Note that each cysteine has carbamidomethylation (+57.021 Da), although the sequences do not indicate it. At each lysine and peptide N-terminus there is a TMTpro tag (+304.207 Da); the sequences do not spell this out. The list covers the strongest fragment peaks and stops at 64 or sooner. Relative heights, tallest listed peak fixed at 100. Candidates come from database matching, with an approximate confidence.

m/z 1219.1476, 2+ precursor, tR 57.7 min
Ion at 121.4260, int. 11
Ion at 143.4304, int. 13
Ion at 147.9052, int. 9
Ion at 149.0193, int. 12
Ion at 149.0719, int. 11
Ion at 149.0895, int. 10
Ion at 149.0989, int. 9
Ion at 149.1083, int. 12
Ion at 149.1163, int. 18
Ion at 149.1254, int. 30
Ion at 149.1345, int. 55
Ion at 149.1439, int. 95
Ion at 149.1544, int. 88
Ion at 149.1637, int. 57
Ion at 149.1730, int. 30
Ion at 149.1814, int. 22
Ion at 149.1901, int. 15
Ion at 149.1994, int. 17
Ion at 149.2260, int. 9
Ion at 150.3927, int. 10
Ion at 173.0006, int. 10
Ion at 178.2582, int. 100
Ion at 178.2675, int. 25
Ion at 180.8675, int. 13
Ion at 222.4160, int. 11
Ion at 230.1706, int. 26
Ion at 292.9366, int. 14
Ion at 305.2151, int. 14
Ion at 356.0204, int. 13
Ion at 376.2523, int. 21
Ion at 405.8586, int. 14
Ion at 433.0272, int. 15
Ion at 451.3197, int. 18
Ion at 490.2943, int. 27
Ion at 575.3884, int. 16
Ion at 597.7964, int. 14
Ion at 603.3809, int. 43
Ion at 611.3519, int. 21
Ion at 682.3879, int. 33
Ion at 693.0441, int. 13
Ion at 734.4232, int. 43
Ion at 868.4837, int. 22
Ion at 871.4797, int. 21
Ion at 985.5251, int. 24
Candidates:
- ANLMHNLGGEEVSVACK (confidence 0.99)
Modified residues: only the fixed ones | Chemical formula: C91[13C]14H175N25[15N]4O32S2 | Precursor mass error: +2.3 ppm | Share of listed intensity explained: 27% | Bond coverage: 10 of 16 | Taxon: Mus musculus | Stretches of unproven order: L7-V12, S13-V14
Peak labels:
Ion at 121.4260, int. 11 <unknown>
Ion at 143.4304, int. 13 <unknown>
Ion at 147.9052, int. 9 <unknown>
Ion at 149.0193, int. 12 <unknown>
Ion at 149.0719, int. 11 <unknown>
Ion at 149.0895, int. 10 <unknown>
Ion at 149.0989, int. 9 <unknown>
Ion at 149.1083, int. 12 <unknown>
Ion at 149.1163, int. 18 <unknown>
Ion at 149.1254, int. 30 <unknown>
Ion at 149.1345, int. 55 <unknown>
Ion at 149.1439, int. 95 <unknown>
Ion at 149.1544, int. 88 <unknown>
Ion at 149.1637, int. 57 <unknown>
Ion at 149.1730, int. 30 <unknown>
Ion at 149.1814, int. 22 <unknown>
Ion at 149.1901, int. 15 <unknown>
Ion at 149.1994, int. 17 <unknown>
Ion at 149.2260, int. 9 <unknown>
Ion at 150.3927, int. 10 <unknown>
Ion at 173.0006, int. 10 <unknown>
Ion at 178.2582, int. 100 <unknown>
Ion at 178.2675, int. 25 <unknown>
Ion at 180.8675, int. 13 <unknown>
Ion at 222.4160, int. 11 <unknown>
Ion at 230.1706, int. 26 <unknown>
Ion at 292.9366, int. 14 <unknown>
Ion at 305.2151, int. 14 <cleaved tag>
Ion at 356.0204, int. 13 <unknown>
Ion at 376.2523, int. 21 <b1>
Ion at 405.8586, int. 14 <unknown>
Ion at 433.0272, int. 15 <unknown>
Ion at 451.3197, int. 18 <y1>
Ion at 490.2943, int. 27 <b2>
Ion at 575.3884, int. 16 <a3>
Ion at 597.7964, int. 14 <unknown>
Ion at 603.3809, int. 43 <b3>
Ion at 611.3519, int. 21 <y2>
Ion at 682.3879, int. 33 <y3>
Ion at 693.0441, int. 13 <unknown>
Ion at 734.4232, int. 43 <b4>
Ion at 868.4837, int. 22 <y5>
Ion at 871.4797, int. 21 <b5>
Ion at 985.5251, int. 24 <b6>

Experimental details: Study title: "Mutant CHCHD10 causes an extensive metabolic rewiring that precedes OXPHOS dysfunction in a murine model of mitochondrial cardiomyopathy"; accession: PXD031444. Organism(s): Mus musculus. Conditions of this sample: material: heart. Digestion was done with trypsin. Note that the data were acquired on Orbitrap Fusion Lumos with HCD fragmentation.